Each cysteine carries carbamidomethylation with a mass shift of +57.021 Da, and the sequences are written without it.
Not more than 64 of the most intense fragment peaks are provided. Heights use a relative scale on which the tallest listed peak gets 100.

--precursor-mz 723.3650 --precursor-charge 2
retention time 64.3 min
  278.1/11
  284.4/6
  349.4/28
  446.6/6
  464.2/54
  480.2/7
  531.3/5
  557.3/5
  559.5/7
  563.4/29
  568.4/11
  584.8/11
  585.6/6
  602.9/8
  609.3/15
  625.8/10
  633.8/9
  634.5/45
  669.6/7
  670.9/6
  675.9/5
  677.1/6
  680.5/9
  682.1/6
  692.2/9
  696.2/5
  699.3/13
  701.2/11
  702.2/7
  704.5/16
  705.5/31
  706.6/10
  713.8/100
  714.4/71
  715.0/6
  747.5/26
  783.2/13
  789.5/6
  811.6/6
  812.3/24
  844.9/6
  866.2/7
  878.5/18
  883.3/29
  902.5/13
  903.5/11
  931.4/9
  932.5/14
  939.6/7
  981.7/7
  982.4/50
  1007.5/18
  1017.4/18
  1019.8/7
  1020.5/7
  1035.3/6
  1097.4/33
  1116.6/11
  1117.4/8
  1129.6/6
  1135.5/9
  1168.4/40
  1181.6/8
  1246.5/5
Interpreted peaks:
- y2 +PR[+6.0201], 278.1
- y3 +A, 349.4
- y4 +D, 464.2
- y5 +V, 563.4
- y6 +A, 634.5
- y7 +L, 747.5
- y8 +M, 878.5
- y9 +E, 1007.5
- y10 +Q, 1135.5
- b5, 699.3
- b6 +L, 812.3
- b7 +A, 883.3
- b8 +V, 982.4
- b9 +D, 1097.4
- b10 +A, 1168.4
- b5-NH3, 682.1
- b7-NH3, 866.2
- b4 or y10 2+, 568.4
- parent-H2O 2+, 714.4
Potential peptides:
1. FYQEMLAVDAPR[+6.0201] - 99%
Formula: C59[13C]6H98N16O19S | Matched intensity: 52% | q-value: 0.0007 | Protein: Insulin-degrading enzyme (Ide, Q9JHR7) | Protein positions: 939-950 | Neutral mass: 1444.715 Da

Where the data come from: This sample is of Mus musculus origin. Sample details: strain: TtT/GF; material: cultured cells; silac mix: vehicle (light) and SB431542 TGFβ receptor I inhibitor (heavy); fraction: fraction 3. Proteins were proteolysed with trypsin. For these measurements the instrument was LTQ Orbitrap. Fragment m/z values are accurate only to about 0.5.